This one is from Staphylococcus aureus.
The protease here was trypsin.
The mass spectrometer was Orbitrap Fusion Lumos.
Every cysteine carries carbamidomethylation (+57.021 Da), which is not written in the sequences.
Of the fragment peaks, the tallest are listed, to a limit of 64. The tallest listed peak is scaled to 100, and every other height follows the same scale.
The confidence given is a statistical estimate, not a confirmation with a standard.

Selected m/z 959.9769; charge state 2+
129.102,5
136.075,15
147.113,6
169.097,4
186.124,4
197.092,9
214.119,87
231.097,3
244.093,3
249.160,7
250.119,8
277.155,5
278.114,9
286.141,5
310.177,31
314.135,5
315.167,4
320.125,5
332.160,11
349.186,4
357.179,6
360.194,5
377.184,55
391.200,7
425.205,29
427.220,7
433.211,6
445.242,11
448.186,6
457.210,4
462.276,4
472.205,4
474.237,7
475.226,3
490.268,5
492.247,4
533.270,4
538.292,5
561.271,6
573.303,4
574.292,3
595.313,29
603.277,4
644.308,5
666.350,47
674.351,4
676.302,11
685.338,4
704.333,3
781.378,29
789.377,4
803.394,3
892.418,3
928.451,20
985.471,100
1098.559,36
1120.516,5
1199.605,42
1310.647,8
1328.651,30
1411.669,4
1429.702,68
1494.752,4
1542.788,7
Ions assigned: 147.11 y1, 310.18 y2, 425.21 y3, 538.29 y4, 595.31 y5, 666.35 y6, 781.38 y7, 928.45 y8, 985.47 y9, 1098.56 y10, 1199.61 y11, 1328.65 y12, 1429.70 y13, 1542.79 y14, 214.12 b2, 377.18 b3, 490.27 b4, 1494.75 b14, 129.10 y1-H2O, 1310.65 y12-H2O, 1411.67 y13-H2O, 197.09 b2-NH3, 573.30 b5-H2O, 574.29 b5-NH3, 803.39 b7-H2O, 186.12 a2, 349.19 a3, 462.28 a4, 231.10 TE internal, 244.09 DAG internal, 249.16 YL-CO internal, 250.12 NY-CO internal, 277.16 YL internal, 278.11 NY internal, 286.14 GID internal, 320.13 GFD internal, 357.18 DAGI internal, 391.20 NYL internal, 433.21 LGFD internal, 492.25 NYLT internal, 136.08 immonium Y
Interpretation: VNYLTETLGFDAGIDYK, probability 99%
Mods: none; Elemental formula: C88H131N19O29; Theoretical neutral mass: 1917.9360 Da; Mass error: +1.7 ppm; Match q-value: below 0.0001; Order not fixed by the main ion series: V1-N2